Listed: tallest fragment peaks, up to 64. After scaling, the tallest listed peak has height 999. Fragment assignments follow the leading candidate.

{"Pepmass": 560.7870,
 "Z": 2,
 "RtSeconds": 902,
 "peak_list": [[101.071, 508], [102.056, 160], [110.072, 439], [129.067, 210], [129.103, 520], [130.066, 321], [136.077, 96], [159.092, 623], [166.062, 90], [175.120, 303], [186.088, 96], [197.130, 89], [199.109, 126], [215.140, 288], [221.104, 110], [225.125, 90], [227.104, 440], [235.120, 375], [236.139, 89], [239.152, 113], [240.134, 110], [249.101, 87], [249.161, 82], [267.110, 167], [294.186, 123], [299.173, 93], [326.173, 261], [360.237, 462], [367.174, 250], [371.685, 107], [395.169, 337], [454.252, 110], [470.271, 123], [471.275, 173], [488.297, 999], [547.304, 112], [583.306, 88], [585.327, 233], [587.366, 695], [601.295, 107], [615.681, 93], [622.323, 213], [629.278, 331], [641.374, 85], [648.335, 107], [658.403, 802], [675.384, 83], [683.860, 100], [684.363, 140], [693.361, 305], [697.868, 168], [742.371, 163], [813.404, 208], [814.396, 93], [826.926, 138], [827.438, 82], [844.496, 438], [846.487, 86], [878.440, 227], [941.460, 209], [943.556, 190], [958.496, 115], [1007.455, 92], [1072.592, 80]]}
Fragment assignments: 622.32: y6 | 693.36: y7 | 878.44: y9 | 129.10: y1-18 | 225.13: b2-18 | 102.06: a1 | 215.14: a2 | 101.07: Q immonium
Call: ELGQAGEFAAK, highly likely, 90%
Modifications: none | Monoisotopic mass: 1119.5560 Da | Matched intensity: 16% | Cleavages seen: 3 of 10 | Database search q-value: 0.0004 | Source protein: Phosphate propanoyltransferase (DEACI_0805, A0A8S0XCS4) | Location: 55-65 | Taxon: Acididesulfobacillus acetoxydans | Observed mass: 1119.559 Da
Probable second peptide in the scan: GAEHPHLAQKPEVWAVQGKR, charge 4, m/z 560.31; its peaks: 129.07: b2 | 175.12: y1 | 360.24: y3 | 395.17: b4 | 488.30: y4 | 587.37: y5 | 629.28: b6 | 658.40: y6 | 813.40: b8 | 941.46: b9 | 1072.59: y9

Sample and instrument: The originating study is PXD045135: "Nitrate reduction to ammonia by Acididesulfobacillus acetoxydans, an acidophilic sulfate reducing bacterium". Organism of origin: Acididesulfobacillus acetoxydans. Sample details: strain: DSM 29876; material: cells; medium: anoxic basal medium with glycerol and yeast extract; time: mid-exponential phase; treatment: sulfate as electron acceptor (20 mM sulfate). Digest: trypsin. Instrument: Orbitrap Exploris 480 (fragmentation by HCD).